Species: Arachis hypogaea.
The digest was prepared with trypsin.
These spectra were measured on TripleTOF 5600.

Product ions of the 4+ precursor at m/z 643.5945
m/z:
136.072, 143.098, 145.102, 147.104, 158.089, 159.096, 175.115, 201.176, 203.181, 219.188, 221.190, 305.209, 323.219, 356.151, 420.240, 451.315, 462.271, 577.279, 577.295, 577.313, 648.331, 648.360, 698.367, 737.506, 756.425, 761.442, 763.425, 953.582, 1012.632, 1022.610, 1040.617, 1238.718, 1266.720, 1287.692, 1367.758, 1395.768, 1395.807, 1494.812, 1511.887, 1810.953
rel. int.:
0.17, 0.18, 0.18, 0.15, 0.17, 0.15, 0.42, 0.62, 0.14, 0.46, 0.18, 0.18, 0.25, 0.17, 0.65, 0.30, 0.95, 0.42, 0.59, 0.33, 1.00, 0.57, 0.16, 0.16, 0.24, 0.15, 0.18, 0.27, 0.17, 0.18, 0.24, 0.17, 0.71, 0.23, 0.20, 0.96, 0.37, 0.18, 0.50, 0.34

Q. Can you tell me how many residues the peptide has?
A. 18 residues in total.

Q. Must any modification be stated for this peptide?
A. Yes (an iTRAQ 8-plex tag on the N-terminus and an iTRAQ 8-plex tag on K1).

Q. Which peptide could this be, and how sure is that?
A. [+304.2054]-K[+304.2054]SESPEEVSDNLADSLSR
ID confidence: 99%

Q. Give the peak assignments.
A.
y4: 462.271
y5: 577.295
y6: 648.331
b1: 737.506
b3: 953.582
b4: 1040.617
b6: 1266.720
b7: 1395.768
b8: 1494.812
b11: 1810.953
b4-H2O: 1022.610
a4: 1012.632
a6: 1238.718
a7: 1367.758

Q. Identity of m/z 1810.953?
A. The identity of the m/z 1810.953 peak is b11: the first 11 residues (KSESPEEVSDN), charge 1+.

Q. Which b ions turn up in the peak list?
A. b1, b3, b4, b6, b7, b8 and b11.

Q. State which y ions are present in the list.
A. y4, y5 and y6.